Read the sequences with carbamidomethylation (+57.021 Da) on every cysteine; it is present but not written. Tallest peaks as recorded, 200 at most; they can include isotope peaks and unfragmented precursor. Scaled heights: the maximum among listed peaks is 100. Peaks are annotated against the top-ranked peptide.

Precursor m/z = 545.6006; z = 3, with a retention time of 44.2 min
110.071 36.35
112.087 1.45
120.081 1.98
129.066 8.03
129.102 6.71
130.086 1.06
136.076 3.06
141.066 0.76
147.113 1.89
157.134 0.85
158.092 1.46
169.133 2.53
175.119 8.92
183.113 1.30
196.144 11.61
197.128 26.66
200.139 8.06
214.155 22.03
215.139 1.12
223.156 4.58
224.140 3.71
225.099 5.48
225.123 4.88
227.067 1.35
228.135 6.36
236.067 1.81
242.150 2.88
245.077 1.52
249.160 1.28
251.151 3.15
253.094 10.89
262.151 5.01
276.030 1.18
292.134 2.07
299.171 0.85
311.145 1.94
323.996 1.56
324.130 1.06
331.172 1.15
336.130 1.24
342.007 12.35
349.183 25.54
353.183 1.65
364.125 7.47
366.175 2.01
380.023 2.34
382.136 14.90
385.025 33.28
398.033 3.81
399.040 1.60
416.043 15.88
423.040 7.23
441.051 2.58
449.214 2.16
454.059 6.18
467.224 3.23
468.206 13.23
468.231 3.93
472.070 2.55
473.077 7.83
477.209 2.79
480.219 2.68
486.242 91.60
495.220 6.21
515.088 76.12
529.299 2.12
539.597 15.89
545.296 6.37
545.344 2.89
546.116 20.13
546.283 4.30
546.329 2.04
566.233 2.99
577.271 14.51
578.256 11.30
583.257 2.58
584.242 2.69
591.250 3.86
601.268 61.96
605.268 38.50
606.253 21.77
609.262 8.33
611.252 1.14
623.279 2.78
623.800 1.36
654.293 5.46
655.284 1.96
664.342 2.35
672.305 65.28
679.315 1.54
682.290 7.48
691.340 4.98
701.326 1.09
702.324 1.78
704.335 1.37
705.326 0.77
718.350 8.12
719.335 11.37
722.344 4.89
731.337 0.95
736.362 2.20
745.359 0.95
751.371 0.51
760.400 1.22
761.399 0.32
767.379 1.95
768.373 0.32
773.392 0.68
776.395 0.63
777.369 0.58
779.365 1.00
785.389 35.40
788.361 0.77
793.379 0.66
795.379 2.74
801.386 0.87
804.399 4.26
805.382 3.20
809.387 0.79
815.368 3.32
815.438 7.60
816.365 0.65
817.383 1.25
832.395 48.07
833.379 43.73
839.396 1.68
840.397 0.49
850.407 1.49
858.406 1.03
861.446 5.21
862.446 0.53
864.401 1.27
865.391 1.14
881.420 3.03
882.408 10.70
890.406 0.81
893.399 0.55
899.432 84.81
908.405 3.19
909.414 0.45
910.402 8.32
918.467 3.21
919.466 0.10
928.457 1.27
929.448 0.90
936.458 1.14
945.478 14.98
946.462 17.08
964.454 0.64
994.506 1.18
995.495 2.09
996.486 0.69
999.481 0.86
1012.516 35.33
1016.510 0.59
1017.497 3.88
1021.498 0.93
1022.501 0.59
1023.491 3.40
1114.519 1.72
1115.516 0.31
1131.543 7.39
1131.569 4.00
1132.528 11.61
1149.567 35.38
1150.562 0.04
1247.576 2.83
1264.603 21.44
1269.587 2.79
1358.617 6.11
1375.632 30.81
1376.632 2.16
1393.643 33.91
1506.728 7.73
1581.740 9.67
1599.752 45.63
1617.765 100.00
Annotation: 110.071 imm(H); 112.087 imm(R-NH3); 158.092 y1-NH3; 175.119 y1; 200.139 IN-CO internal; 214.155 a2; 223.156 HI-CO internal; 224.140 b2-H2O; 225.099 HS internal; 225.123 b2-NH3; 227.067 ED-H2O internal; 228.135 IN internal; 242.150 b2; 245.077 ED internal; 251.151 HI internal; 253.094 DH internal; 262.151 y2; 292.134 y5-H2O++; 299.171 NLA internal; 324.130 ADH internal; 331.172 y3-H2O; 349.183 y3; 353.183 b3-H2O; 364.125 EDH-H2O internal; 366.175 DHI internal; 382.136 EDH internal; 468.206 b4-H2O; 468.231 y4-H2O; 480.219 DHIN internal; 486.242 y4; 495.220 IEDH internal; 539.597 precursor-H2O+++; 583.257 y5-H2O; 584.242 y5-NH3; 601.268 y5; 605.268 b5-H2O; 606.253 b5-NH3; 623.279 b5; 623.800 y11-H2O++; 654.293 y6-H2O; 655.284 y6-NH3; 672.305 y6; 718.350 b6-H2O; 719.335 b6-NH3; 736.362 b6; 745.359 y13-NH3++; 767.379 y7-H2O; 785.389 y7; 832.395 b7-H2O; 833.379 b7-NH3; 850.407 b7; 881.420 y8-H2O; 882.408 y8-NH3; 899.432 y8; 945.478 b8-H2O; 946.462 b8-NH3; 994.506 y9-H2O; 995.495 y9-NH3; 1012.516 y9; 1016.510 b9-H2O; 1017.497 b9-NH3; 1131.543 b10-H2O; 1131.569 y10-H2O; 1132.528 b10-NH3; 1247.576 y11-NH3; 1264.603 y11; 1269.587 b11-NH3; 1375.632 y12-H2O; 1376.632 y12-H2O iso1; 1393.643 y12; 1506.728 y13
Likeliest peptide: QIEDHINLADHSSR (firm)
Elemental formula: C67H107N23O25
Precursor neutral mass: 1633.780 Da
Order not fixed by the main ion series: D4-H5

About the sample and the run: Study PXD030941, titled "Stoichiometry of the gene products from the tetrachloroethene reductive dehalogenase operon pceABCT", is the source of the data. For digestion, trypsin was used. MS/MS acquired on Orbitrap Exploris 480.